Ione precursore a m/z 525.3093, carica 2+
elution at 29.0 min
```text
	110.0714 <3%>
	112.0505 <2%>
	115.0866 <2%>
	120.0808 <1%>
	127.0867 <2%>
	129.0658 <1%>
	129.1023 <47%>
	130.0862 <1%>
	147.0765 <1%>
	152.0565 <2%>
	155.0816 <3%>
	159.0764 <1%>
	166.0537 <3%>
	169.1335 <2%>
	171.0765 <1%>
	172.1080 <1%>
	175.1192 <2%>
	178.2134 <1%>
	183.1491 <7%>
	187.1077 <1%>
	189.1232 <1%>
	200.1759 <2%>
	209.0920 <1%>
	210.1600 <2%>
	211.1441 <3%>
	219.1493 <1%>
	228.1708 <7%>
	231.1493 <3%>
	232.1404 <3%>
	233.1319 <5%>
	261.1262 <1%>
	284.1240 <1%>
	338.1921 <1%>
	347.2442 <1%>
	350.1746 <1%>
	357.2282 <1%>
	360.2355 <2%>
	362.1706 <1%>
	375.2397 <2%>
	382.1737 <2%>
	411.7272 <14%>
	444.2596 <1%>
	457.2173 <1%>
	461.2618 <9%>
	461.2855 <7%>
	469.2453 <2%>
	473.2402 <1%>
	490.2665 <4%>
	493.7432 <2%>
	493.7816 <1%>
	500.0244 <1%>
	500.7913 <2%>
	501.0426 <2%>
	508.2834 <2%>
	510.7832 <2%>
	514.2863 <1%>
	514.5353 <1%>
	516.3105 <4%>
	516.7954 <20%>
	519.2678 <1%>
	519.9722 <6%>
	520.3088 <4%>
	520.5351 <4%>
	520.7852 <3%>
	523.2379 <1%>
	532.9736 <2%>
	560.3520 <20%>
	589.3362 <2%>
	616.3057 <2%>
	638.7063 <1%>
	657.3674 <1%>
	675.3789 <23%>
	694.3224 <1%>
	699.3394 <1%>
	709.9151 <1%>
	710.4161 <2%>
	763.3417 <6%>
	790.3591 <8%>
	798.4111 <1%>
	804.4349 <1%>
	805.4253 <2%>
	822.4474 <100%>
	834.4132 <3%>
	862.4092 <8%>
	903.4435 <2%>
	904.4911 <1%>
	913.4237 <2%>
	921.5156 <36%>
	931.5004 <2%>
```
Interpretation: KVFDVTKGR, confident, 99%
PTMs: none
Calculated mass: 1048.6029 Da
Share of listed intensity explained: 60%
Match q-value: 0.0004
Source protein: Membrane-associated progesterone receptor component 1 (PGRMC1, O00264)
Position in protein: 96-104
Measured neutral mass: 1048.604 Da
Residues whose order the peaks leave open: none
Peak labels: 120.08 F immonium; 175.12 y1; 200.18 a2; 210.16 b2-H2O; 211.14 b2-NH3; 228.17 b2; 232.14 y2; 338.19 y6++; 347.24 a3; 357.23 b3-H2O; 360.24 y3; 362.17 internal-VFD; 375.24 b3; 411.73 y7++; 444.26 y4-NH3; 461.26 y8++; 461.29 y4; 473.24 b4-NH3; 490.27 b4; 516.80 prec-NH3++; 560.35 y5; 589.34 b5; 657.37 y6-H2O; 675.38 y6; 804.43 y7-H2O; 805.43 y7-NH3; 822.45 y7; 904.49 y8-NH3; 921.52 y8

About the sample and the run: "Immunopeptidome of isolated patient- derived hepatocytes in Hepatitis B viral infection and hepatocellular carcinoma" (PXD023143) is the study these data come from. Sampled organism(s): Homo sapiens. Sample details: extract: HLA-I bound peptides (immunoprecipitation). Proteolytic digestion was not part of the sample preparation. MS/MS on Orbitrap Fusion Lumos, fragmentation by HCD.